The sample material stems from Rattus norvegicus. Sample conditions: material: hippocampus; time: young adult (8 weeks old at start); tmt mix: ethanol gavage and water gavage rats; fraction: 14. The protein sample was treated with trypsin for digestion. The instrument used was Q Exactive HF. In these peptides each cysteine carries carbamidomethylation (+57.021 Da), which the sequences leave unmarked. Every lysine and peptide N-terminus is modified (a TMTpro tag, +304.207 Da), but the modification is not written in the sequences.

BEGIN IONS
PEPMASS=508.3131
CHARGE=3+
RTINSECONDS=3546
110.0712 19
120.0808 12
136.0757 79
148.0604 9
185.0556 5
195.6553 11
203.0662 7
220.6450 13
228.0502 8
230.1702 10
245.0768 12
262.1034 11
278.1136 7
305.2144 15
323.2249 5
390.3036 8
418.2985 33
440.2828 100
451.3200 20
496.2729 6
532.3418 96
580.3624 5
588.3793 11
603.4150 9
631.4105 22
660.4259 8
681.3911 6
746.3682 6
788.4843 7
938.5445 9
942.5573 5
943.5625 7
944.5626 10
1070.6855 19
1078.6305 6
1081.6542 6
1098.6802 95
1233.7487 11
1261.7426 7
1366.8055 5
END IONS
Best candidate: EIIQFHK
Confidence in the match: moderate, 80%
Also possible: IEIQFHK (very weak, 10%)
The order of two neighbouring residues is in doubt.
Precursor neutral mass: 1521.917 Da
Assignments (top candidate):
- imm. H, 110.0712
- imm. F, 120.0808
- whole tag, 305.2144
- y1, 451.3200
- y2, 588.3793
- b3, 660.4259
- b4, 788.4843